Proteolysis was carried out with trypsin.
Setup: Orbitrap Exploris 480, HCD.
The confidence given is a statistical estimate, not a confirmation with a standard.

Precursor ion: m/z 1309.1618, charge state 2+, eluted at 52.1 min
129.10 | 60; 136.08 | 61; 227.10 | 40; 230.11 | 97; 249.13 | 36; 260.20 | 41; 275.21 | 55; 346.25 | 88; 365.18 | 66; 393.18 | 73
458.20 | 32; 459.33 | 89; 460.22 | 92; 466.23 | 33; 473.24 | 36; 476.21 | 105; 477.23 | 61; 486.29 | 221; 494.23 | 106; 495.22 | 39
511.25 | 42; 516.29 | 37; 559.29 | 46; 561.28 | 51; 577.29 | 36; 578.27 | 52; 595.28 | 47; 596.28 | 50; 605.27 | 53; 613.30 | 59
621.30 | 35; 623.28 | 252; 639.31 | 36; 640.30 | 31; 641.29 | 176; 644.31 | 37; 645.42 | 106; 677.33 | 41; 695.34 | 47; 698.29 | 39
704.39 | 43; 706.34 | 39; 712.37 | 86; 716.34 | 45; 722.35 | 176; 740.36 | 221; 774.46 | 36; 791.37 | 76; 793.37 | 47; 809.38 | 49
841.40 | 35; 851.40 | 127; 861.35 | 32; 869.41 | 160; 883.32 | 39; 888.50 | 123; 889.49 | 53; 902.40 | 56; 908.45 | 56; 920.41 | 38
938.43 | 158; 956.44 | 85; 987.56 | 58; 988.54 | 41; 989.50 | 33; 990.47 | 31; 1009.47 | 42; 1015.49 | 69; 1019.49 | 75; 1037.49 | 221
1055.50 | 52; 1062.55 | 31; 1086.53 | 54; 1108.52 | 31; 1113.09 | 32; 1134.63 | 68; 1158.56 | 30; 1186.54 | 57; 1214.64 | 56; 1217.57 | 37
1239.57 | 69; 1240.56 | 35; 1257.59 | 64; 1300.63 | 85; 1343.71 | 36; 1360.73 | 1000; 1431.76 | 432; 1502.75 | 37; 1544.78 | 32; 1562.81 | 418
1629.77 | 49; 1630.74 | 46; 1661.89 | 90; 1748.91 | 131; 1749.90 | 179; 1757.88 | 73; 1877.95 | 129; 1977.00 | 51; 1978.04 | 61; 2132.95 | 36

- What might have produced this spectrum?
  TGAYTFVESVMAPEFVNEWLAKK
Match confidence: 0.99

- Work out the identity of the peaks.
  y11 (1360.73) | y12 (1431.76) | y13 (1562.81) | b6-H2O (623.28) | b7 (740.36) | b10-H2O (1037.49) | y15 M+1 (1749.90) | b6 (641.29) | b7-H2O (722.35) | b8 (869.41) | b9-H2O (938.43) | y15 (1748.91) | y16 (1877.95) | b8-H2O (851.40) | y7 (888.50) | b5 (494.23) | b5-H2O (476.21) | b3 (230.11) | y14 (1661.89) | y4 (459.33) | y3 (346.25) | a7 (712.37) | p-NH3^2 (1300.63) | b9 (956.44) | b4 (393.18) | b12-H2O (1239.57) | y9 (1134.63) | a4 (365.18) | b12 (1257.59) | immonium Y (136.08) | y1-H2O (129.10) | a6 (613.30) | y8 (987.56) | b11 (1186.54) | y2 (275.21) | b10 (1055.50) | y17 (1977.00) | b15 (1630.74) | internal-YTFV (511.25) | internal-PE (227.10) | internal-TF (249.13) | internal-PEFV (473.24) | y6 (774.46) | y11-NH3 (1343.71) | a5 (466.23) | y13-H2O (1544.78) | y18^2 (1062.55) | a11 (1158.56)

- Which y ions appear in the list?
  y2, y3, y4, y6, y7, y8, y9, y11, y12, y13, y14, y15, y16, y17 and y18.

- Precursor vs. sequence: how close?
  From the calculated m/z, 1309.1540, an error of +6.0 ppm follows.

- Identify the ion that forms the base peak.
  At m/z 1360.73 the ion is y11, which denotes the last 11 residues (PEFVNEWLAKK), charge 1+.